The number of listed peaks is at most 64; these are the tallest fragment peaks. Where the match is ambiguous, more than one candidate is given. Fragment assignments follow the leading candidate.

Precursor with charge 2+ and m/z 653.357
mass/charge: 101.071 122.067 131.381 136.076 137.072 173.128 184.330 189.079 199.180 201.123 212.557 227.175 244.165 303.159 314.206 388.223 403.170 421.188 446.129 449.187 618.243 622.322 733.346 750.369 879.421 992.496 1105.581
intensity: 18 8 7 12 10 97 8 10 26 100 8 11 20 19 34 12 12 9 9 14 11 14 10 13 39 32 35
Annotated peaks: y2 +PK = 244.165, y4 +GS = 388.223, y6 +SF = 622.322, y7 +Q = 750.369, y8 +E = 879.421, y9 +I = 992.496, y10 +I = 1105.581, b2 +TV = 201.123, b3 +I = 314.206, y7-NH3 = 733.346, a2 = 173.128, internal II-CO = 199.180, internal II = 227.175, imm. Q = 101.071
Possible identities:
#1 TVIIEQSFGSPK (secure)
Bond coverage: 7 of 11 | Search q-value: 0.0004 | Order not shown by the fragments: T1-V2, S7-F8, G9-S10, P11-K12

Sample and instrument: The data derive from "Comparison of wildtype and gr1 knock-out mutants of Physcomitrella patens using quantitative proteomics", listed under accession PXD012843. Species sampled: Physcomitrium patens. Sample details: material: protonema; treatment: low light; mixed genotypes: wild type background (plastid roGFP2 sensor line) and gr1 knockout. The enzyme used for digestion was trypsin. Instrument: Q Exactive (fragmentation by HCD).